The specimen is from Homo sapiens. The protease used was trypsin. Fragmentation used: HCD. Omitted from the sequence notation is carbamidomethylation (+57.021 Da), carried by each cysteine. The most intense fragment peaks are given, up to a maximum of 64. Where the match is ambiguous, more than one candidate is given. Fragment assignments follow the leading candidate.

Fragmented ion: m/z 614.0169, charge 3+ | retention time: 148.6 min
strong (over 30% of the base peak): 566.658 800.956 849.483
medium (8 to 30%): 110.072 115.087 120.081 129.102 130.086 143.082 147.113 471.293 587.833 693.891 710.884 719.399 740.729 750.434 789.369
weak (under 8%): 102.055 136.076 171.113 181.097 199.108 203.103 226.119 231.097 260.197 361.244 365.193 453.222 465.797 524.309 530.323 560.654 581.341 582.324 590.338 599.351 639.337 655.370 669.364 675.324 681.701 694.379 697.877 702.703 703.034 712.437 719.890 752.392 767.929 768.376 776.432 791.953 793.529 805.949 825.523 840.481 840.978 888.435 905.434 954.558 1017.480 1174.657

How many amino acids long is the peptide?
The peptide has 16 residues.

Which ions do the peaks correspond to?
immonium E (102.055) | immonium H (110.072) | a2 (115.087) | y1-18 (129.102) | y1-17 (130.086) | immonium Y (136.076) | b2 (143.082) | y1 (147.113) | int. PT-28 (171.113) | int. PT-18 (181.097) | int. PT (199.108) | y2 (260.197) | y3 (361.244) | y7^2 (453.222) | y4 (524.309) | y14^3 (566.658) | y15^3 (590.338) | y5 (639.337) | y11^2 (693.891) | y12^2 (750.434) | y6 (768.376) | y13-18^2 (791.953) | y13^2 (800.956) | y14-18^2 (840.481) | y14-17^2 (840.978) | y14^2 (849.483) | y7 (905.434)

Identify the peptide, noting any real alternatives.
#1 AAPTLLRLVHEDYTLK - 0.99